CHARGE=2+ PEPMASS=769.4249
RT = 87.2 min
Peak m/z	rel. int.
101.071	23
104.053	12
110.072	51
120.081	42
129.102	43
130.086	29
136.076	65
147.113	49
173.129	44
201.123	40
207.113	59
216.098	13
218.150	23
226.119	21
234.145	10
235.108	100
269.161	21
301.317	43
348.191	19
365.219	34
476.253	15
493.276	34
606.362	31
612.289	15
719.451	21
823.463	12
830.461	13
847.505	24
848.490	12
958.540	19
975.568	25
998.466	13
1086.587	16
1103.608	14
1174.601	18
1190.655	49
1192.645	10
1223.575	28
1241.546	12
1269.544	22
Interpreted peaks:
147.113 → y1+
218.150 → y2+
365.219 → y3+
493.276 → y4+
606.362 → y5+
719.451 → y6+
847.505 → y7+
975.568 → y8+
1190.655 → y10+
235.108 → b2+
348.191 → b3+
129.102 → y1-H2O+
130.086 → y1-NH3+
201.123 → y2-NH3+
476.253 → y4-NH3+
958.540 → y8-NH3+
1086.587 → y9-NH3+
207.113 → a2+
216.098 → internal-SQ
101.071 → immonium Q
120.081 → immonium F
136.076 → immonium Y
Likeliest peptide: YALSQQQLLQFAK, probability 0.99
Molecular formula: C71H112N18O20; Intensity explained: 68%; Bonds covered: 10 of 12; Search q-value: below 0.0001; Source protein: Sacsin (Sacs, Q9JLC8); Protein's organism: Mus musculus; Observed mass: 1536.835 Da

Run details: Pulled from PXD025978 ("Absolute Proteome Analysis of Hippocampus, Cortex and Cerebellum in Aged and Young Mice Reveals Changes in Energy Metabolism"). Organism: Mus musculus. Recorded for this sample: strain: C57BL/10J; extract: SDS lysate, MED FASP LysC and trypsin digest. The peptides come from proteins digested with trypsin. The measurements used Q Exactive HF as the mass spectrometer and HCD for fragmentation.